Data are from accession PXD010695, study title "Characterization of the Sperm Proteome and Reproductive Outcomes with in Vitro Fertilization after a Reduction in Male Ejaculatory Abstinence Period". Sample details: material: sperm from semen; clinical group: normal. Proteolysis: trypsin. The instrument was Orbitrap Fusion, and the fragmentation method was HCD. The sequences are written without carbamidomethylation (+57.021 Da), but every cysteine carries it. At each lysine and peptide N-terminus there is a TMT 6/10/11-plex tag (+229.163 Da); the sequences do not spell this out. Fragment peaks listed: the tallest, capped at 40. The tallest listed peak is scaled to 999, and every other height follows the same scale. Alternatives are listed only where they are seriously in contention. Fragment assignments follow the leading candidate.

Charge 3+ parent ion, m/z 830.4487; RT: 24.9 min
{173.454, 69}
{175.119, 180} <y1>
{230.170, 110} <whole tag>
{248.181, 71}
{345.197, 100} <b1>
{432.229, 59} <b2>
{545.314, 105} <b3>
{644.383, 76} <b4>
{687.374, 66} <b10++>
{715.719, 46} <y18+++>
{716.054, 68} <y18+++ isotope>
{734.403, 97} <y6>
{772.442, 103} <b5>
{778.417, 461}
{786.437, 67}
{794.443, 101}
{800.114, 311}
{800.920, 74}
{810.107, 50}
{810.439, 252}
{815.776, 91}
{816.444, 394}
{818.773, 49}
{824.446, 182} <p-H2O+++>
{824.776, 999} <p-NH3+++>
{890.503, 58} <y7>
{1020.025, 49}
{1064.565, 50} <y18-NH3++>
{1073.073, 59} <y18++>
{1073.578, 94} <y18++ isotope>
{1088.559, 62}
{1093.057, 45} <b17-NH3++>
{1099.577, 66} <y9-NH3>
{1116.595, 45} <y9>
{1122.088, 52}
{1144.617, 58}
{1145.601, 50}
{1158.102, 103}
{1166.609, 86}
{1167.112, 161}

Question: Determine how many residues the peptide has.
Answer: 19 residues.

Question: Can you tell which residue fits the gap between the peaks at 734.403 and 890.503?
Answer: Here the gap is 156.100, a match for arginine (R) with its residue mass of 156.101.

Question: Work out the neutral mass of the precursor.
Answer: Subtract 1.00728 from the m/z and multiply the result by 3: 2488.324 Da.

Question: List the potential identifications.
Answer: DSIVQLCTARPERPMAFLR
Certainty: confident, 99%